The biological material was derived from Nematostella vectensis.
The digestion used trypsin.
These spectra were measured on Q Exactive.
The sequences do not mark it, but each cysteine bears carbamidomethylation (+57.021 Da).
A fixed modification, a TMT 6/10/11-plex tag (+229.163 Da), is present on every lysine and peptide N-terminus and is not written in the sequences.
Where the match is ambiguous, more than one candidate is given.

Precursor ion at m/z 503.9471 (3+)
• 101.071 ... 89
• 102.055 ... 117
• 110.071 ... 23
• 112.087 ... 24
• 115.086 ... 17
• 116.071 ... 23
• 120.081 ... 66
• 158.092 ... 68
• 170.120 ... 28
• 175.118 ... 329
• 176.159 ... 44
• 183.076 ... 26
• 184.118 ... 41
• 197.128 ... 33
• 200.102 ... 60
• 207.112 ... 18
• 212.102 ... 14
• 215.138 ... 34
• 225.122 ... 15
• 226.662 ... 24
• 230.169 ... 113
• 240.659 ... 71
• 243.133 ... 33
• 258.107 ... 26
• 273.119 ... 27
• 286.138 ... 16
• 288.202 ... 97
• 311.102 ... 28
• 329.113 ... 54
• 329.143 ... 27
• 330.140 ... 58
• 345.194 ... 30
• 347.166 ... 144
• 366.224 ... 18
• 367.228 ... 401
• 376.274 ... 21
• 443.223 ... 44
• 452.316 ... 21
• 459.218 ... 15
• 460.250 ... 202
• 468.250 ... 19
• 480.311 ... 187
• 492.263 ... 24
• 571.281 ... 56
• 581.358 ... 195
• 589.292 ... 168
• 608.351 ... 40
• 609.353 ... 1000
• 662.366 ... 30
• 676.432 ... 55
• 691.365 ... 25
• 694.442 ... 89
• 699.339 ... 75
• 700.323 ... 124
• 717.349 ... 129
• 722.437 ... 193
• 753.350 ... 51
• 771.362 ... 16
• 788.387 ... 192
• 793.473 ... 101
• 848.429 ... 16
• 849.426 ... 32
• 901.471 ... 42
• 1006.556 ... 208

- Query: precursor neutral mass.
  1508.819 Da, found by subtracting 1.00728 from the m/z and multiplying the difference by 3.

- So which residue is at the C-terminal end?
  R, arginine.

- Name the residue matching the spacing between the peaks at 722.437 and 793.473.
  Spacing 71.036 -> alanine (A), residue mass 71.037.

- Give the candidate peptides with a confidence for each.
  HLEIAQELGDR (secure, 99%)

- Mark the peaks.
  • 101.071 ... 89 Q immonium
• 102.055 ... 117 E immonium
• 110.071 ... 23 H immonium
• 112.087 ... 24 R-NH3 immonium
• 115.086 ... 17 ?
• 116.071 ... 23 ?
• 120.081 ... 66 ?
• 158.092 ... 68 y(1)-NH3
• 170.120 ... 28 ?
• 175.118 ... 329 y(1)
• 176.159 ... 44 ?
• 183.076 ... 26 ?
• 184.118 ... 41 b(1)(2+)
• 197.128 ... 33 ?
• 200.102 ... 60 AQ internal
• 207.112 ... 18 ?
• 212.102 ... 14 ?
• 215.138 ... 34 LE-CO internal
• 225.122 ... 15 LE-H2O internal
• 226.662 ... 24 ?
• 230.169 ... 113 whole tag
• 240.659 ... 71 b(2)(2+)
• 243.133 ... 33 LE internal
• 258.107 ... 26 QE internal
• 273.119 ... 27 y(2)-NH3
• 286.138 ... 16 LGD internal
• 288.202 ... 97 ?
• 311.102 ... 28 ?
• 329.113 ... 54 ?
• 329.143 ... 27 AQE internal
• 330.140 ... 58 y(3)-NH3
• 345.194 ... 30 ?
• 347.166 ... 144 y(3)
• 366.224 ... 18 ?
• 367.228 ... 401 b(1)
• 376.274 ... 21 ?
• 443.223 ... 44 y(4)-NH3
• 452.316 ... 21 a(2)
• 459.218 ... 15 ?
• 460.250 ... 202 y(4)
• 468.250 ... 19 ?
• 480.311 ... 187 b(2)
• 492.263 ... 24 ?
• 571.281 ... 56 y(5)-H2O
• 581.358 ... 195 a(3)
• 589.292 ... 168 y(5)
• 608.351 ... 40 ?
• 609.353 ... 1000 b(3)
• 662.366 ... 30 ?
• 676.432 ... 55 ?
• 691.365 ... 25 ?
• 694.442 ... 89 a(4)
• 699.339 ... 75 y(6)-H2O
• 700.323 ... 124 y(6)-NH3
• 717.349 ... 129 y(6)
• 722.437 ... 193 b(4)
• 753.350 ... 51 ?
• 771.362 ... 16 y(7)-NH3
• 788.387 ... 192 y(7)
• 793.473 ... 101 b(5)
• 848.429 ... 16 ?
• 849.426 ... 32 ?
• 901.471 ... 42 y(8)
• 1006.556 ... 208 ?

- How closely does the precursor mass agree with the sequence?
  Theory gives m/z 503.9456; the error is then +3.0 ppm.

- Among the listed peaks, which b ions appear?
  b1, b2, b3, b4 and b5.